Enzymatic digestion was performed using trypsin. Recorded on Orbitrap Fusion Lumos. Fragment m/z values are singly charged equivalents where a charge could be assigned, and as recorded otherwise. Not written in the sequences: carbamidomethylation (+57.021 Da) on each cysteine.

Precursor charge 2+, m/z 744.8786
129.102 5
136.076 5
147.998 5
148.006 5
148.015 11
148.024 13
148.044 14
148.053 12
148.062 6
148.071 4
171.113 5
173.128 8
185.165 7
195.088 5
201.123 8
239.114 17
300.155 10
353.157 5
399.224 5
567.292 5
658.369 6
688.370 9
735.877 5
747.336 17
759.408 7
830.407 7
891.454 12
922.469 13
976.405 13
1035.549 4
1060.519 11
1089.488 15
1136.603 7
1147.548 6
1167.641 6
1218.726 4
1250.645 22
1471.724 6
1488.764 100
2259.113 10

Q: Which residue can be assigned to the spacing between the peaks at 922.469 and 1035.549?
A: Observed 113.080, residue mass 113.084, matched to leucine or isoleucine (L/I).

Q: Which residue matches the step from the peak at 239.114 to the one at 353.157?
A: Observed difference: 114.043. Matching residue: asparagine (N). Residue mass: 114.043.

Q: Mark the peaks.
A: 129.102 y(1)-H2O, 136.076 imm. Y, 201.123 y(2)-NH3, 239.114 b(2), 353.157 b(3), 567.292 b(5), 688.370 y(6), 735.877 precursor-H2O^2, 759.408 y(7), 922.469 y(8), 1035.549 y(9), 1136.603 y(10), 1250.645 y(11)

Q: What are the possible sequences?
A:
1. THNTLYAPEMLAK (99%)